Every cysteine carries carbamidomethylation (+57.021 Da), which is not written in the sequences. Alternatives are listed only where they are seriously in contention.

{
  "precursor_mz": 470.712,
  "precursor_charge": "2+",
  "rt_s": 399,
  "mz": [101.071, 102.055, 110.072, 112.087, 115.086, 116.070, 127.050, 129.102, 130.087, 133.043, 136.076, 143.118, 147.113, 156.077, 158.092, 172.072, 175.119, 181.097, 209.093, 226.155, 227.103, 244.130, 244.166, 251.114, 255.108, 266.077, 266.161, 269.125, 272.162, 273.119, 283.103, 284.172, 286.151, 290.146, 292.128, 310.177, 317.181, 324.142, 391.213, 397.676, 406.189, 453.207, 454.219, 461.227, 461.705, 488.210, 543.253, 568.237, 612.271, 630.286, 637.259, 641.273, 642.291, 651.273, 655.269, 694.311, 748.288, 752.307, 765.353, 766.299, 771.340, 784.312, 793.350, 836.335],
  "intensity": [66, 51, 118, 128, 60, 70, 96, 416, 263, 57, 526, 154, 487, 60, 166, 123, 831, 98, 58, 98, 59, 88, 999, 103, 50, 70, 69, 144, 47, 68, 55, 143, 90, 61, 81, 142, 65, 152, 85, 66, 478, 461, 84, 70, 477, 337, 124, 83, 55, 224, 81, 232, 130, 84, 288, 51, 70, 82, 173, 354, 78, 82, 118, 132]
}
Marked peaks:
y1: 175.119
y2: 290.146
y3: 453.207
y4: 568.237
y5: 655.269
y6^2: 406.189
b2: 286.151
b4: 488.210
b5: 651.273
b6: 766.299
y1-NH3: 158.092
y2-NH3: 273.119
y5-H2O: 637.259
y6-NH3^2: 397.676
b2-NH3: 269.125
b6-H2O: 748.288
a1: 102.055
precursor-H2O^2: 461.705
imm. R-NH3: 112.087
imm. Y: 136.076
Peptide call: ERSDYDR [secure, 99%]
PTMs: none
Calculated monoisotopic mass: 939.4046 Da
Intensity explained: 44%
Cleavages seen: 6 of 6
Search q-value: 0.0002

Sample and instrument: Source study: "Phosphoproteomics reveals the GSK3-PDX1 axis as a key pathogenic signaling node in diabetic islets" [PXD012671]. The study's record names Homo sapiens and Mus musculus. Experimental condition: material: pancreatic islets. Protein digestion was performed with trypsin. The instrument was Q Exactive, and the fragmentation method was HCD.